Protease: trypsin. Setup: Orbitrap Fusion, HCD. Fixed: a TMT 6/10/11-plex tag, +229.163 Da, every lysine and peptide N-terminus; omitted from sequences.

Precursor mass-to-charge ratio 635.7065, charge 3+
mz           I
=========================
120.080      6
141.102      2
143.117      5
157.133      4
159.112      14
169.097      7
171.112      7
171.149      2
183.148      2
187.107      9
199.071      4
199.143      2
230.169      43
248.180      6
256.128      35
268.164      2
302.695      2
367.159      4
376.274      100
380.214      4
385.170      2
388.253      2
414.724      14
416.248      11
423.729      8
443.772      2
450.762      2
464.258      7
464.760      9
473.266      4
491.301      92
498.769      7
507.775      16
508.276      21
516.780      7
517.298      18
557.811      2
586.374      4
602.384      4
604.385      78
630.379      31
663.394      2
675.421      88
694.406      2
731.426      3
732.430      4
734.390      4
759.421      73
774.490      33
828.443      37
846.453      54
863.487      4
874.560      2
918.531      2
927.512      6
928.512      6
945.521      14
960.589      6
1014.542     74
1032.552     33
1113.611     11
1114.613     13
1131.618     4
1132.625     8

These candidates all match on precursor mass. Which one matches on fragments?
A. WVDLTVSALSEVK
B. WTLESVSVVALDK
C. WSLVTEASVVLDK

(B)

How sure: firm
Fragment annotation: 143.117 internal VA-28 | 159.112 internal SV-28 | 169.097 internal SV-18 | 171.112 internal VA | 171.149 internal VV-28 | 187.107 internal SV | 199.143 internal VV | 230.169 intact tag | 302.695 y(3)^2 | 376.274 y(1) | 388.253 a(1) | 416.248 b(1) | 491.301 y(2) | 517.298 b(2) | 586.374 y(3)-18 | 602.384 a(3) | 604.385 y(3) | 630.379 b(3) | 675.421 y(4) | 731.426 a(4) | 759.421 b(4) | 774.490 y(5) | 828.443 b(5)-18 | 846.453 b(5) | 927.512 b(6)-18 | 928.512 b(6)-18 13C | 945.521 b(6) | 960.589 y(7) | 1014.542 b(7)-18 | 1032.552 b(7) | 1113.611 b(8)-18 | 1114.613 b(8)-18 13C | 1131.618 b(8)